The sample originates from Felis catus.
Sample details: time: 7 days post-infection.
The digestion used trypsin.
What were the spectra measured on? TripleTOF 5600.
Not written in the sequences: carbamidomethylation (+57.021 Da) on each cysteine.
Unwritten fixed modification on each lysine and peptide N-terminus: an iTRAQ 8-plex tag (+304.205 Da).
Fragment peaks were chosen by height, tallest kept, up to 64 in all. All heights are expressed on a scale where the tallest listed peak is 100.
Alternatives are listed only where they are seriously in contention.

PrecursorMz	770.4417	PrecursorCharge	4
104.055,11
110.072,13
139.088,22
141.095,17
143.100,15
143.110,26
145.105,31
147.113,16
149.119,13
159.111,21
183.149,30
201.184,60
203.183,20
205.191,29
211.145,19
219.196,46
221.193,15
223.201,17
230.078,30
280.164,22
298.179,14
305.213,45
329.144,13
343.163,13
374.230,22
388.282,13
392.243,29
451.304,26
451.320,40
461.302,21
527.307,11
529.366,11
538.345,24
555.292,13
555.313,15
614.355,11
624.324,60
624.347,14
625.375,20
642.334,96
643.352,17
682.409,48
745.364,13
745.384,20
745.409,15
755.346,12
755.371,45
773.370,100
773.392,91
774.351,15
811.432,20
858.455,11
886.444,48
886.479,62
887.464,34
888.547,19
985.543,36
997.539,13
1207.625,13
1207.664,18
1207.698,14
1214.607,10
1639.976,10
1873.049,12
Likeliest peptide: SYSMIVNNLLKPISVEGSSK
Posterior probability: 99%
Chemical formula: C116[13C]21H232N33[15N]3O40S; Monoisotopic mass: 3077.7563 Da; Matched intensity: 43%; Backbone bonds with an ion: 14 of 19; Species: Felis catus; Stretches of unproven order: N7-L10, P12-I13, S14-V15
Fragment annotation: imm. M = 104.055 | cleaved tag = 305.213 | b1 = 392.243 | y1 = 451.320 | a2 = 527.307 | y2 = 538.345 | b2 = 555.313 | a3 = 614.355 | b3-H2O = 624.324 | y3 = 625.375 | b3 = 642.334 | y4 = 682.409 | a4 = 745.384 | b4-H2O = 755.371 | b4 = 773.370 | y5 = 811.432 | b5 = 886.479 | b6 = 985.543 | y7 = 997.539 | y9 = 1207.698 | y10 = 1639.976